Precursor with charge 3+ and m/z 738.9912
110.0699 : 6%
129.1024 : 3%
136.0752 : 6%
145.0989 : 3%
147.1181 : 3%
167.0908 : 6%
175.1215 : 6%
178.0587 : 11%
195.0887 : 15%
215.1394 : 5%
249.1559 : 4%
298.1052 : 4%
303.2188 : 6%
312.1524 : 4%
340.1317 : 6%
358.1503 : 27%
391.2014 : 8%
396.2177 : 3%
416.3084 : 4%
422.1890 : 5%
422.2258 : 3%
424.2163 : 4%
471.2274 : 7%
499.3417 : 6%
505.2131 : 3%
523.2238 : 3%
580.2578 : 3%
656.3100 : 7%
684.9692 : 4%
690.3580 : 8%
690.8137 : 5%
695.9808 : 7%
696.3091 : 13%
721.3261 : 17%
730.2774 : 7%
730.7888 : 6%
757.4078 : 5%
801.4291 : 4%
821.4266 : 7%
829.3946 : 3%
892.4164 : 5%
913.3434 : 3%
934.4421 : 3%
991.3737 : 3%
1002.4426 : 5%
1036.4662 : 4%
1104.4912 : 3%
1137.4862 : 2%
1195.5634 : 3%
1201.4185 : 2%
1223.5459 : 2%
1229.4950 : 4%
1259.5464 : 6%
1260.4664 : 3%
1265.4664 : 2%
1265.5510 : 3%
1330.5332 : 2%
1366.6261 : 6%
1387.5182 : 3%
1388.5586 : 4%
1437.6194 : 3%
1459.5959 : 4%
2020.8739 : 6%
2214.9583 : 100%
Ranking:
  GHYLNATAGTC[Glutathione]EEM[Oxidation]IKR (45%)
  GHYLNATAGTC[Glutathione]EEM[Oxidation]LKR (45%)
Leucine and isoleucine cannot be told apart here.
What each peak is (best match):
* 110.0699 = H immonium
* 136.0752 = Y immonium
* 167.0908 = a2
* 175.1215 = y1
* 195.0887 = b2
* 303.2188 = y2
* 358.1503 = b3
* 471.2274 = b4
* 656.3100 = b6
* 821.4266 = y6
* 1002.4426 = y15-NH3 2+
* 1229.4950 = y7
* 1330.5332 = y8
* 2020.8739 = y15
* 2214.9583 = precursor

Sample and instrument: Experimental condition: organism: Physcomitrella patens. Proteins were subjected to digestion with trypsin. Recorded on TripleTOF 5600.